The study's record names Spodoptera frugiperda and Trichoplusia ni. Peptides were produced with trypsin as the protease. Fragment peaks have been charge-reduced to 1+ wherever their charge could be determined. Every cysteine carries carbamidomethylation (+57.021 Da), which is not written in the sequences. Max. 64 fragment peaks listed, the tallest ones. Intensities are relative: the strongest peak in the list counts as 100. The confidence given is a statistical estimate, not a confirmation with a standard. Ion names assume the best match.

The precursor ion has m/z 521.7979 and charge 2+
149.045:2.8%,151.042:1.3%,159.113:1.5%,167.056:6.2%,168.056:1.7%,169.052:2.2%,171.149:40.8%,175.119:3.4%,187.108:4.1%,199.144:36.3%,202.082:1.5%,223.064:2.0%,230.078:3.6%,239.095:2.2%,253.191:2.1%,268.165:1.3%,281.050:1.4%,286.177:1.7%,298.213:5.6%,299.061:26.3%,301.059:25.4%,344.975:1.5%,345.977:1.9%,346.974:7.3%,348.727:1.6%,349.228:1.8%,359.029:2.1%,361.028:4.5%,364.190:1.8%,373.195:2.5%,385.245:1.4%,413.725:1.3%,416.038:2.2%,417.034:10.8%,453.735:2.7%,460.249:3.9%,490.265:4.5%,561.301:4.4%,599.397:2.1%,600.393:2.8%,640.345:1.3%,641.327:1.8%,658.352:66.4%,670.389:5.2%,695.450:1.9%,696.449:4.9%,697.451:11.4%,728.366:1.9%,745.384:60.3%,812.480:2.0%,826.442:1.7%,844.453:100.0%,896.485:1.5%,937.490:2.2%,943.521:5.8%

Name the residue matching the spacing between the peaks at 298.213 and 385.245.
A difference of 87.032 is observed; it matches serine (S), residue mass 87.032.

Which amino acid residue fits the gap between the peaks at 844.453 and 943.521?
A residue mass of 99.068, that of valine (V), matches the observed gap of 99.068.

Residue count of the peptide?
The peptide has 10 residues.

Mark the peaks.
175.119	y1
460.249	y4
561.301	y5
658.352	y6
745.384	y7
373.195	y7++
844.453	y8
943.521	y9
199.144	b2
298.213	b3
385.245	b4
640.345	y6-H2O
641.327	y6-NH3
364.190	y7-H2O++
826.442	y8-H2O
413.725	y8-H2O++
171.149	a2
159.113	internal VS-CO
187.108	internal VS
268.165	internal VVS-H2O
286.177	internal VVS

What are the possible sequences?
1) VVVSPTGVER (0.99)

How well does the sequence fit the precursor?
Using the theoretical m/z of 521.7982, one obtains an error of -0.6 ppm.

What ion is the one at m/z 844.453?
The peak at m/z 844.453 belongs to y8, i.e. the last 8 residues (VSPTGVER), charge 1+.

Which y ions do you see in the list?
y1, y4, y5, y6, y7, y8 and y9.